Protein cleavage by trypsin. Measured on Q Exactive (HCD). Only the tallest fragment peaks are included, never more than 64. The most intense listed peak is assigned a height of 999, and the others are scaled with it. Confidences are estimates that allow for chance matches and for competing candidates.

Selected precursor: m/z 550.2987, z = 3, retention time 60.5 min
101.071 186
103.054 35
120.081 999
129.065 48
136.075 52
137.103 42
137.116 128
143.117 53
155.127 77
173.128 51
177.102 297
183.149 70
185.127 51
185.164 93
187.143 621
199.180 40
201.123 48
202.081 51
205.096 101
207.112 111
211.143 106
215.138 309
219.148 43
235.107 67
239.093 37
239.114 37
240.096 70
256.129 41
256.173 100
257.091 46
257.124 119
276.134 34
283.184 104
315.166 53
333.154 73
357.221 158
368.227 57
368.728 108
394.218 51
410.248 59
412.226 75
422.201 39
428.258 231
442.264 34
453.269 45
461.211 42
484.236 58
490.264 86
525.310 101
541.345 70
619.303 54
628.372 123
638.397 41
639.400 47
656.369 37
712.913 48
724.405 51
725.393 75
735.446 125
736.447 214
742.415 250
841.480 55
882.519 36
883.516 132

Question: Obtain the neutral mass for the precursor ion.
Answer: It is 1647.874 Da, since (m/z − 1.00728) × 3 gives that value.

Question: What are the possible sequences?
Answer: GFQQISFVNSIATTK(+8) (0.99)

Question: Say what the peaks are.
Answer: {"155.127": "y1 +K(+8)", "256.173": "y2 +T", "357.221": "y3 +T", "428.258": "y4 +A", "541.345": "y5 +I", "628.372": "y6 +S", "742.415": "y7 +N", "841.480": "y8 +V", "205.096": "b2 +GF", "333.154": "b3 +Q", "461.211": "b4 +Q", "137.116": "y1-H2O", "410.248": "y4-H2O", "724.405": "y7-H2O", "725.393": "y7-NH3", "177.102": "a2", "173.128": "internal-IS-CO", "185.127": "internal-IA", "201.123": "internal-IS", "202.081": "internal-NS", "207.112": "internal-SF-CO", "235.107": "internal-SF", "257.124": "internal-QQ", "276.134": "internal-FQ", "315.166": "internal-NSI", "101.071": "immonium Q", "120.081": "immonium F"}

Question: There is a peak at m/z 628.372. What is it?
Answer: The signal at m/z 628.372 is annotated y6: the last 6 residues (SIATTK), charge 1+.